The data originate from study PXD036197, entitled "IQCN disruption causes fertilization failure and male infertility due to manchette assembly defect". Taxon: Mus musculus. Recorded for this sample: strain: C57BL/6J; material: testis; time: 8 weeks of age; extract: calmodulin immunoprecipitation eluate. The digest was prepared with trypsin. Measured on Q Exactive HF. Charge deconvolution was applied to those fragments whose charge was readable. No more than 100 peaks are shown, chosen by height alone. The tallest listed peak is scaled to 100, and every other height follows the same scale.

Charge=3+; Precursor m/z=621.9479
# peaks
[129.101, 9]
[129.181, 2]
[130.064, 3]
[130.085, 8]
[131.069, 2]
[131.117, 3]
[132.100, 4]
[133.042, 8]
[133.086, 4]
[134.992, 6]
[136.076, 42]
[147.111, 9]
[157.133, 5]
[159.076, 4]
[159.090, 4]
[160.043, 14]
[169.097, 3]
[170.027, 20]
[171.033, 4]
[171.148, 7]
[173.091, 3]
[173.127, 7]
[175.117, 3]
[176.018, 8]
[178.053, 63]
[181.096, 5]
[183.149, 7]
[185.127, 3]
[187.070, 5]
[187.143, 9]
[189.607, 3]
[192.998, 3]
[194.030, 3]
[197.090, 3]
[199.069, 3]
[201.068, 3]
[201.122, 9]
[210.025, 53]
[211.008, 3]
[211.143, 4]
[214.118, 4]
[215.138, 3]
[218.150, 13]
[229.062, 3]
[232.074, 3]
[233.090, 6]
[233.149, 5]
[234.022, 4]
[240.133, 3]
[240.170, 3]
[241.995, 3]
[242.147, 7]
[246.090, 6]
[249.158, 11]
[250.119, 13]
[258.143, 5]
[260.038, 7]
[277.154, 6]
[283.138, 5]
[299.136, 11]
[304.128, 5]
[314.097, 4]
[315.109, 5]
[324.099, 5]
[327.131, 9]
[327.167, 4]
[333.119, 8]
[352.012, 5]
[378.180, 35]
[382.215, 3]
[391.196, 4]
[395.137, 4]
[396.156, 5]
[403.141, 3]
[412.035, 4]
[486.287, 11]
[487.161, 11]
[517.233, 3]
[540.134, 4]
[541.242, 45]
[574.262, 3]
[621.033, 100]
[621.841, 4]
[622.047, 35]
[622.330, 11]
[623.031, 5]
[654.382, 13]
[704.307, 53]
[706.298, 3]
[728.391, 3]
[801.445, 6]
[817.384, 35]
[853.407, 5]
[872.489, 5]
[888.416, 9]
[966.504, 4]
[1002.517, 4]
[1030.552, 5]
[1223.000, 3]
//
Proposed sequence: MNSLQADDTAIYYC[Carbamidomethyl]AK
Certainty: 99%
PTMs: carbamidomethylation on C14; Monoisotopic mass: 1862.8179 Da; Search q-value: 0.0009; Neutral mass: 1862.822 Da; Stretches of unproven order: M1-N2, L4-Q5, A6-T9
Fragment matches: y1-H2O at 129.101 | y1-NH3 at 130.085 | imm C(cam) at 133.042 | imm Y at 136.076 | y1 at 147.111 | y2-NH3 at 201.122 | y2 at 218.150 | b2-NH3 at 229.062 | b2 at 246.090 | b3-H2O at 315.109 | b3 at 333.119 | y3 at 378.180 | int. YC[Carbamidomethyl]A at 395.137 | int. YYC[Carbamidomethyl] at 487.161 | y4 at 541.242 | b5 at 574.262 | y5 at 704.307 | y6 at 817.384 | y7 at 888.416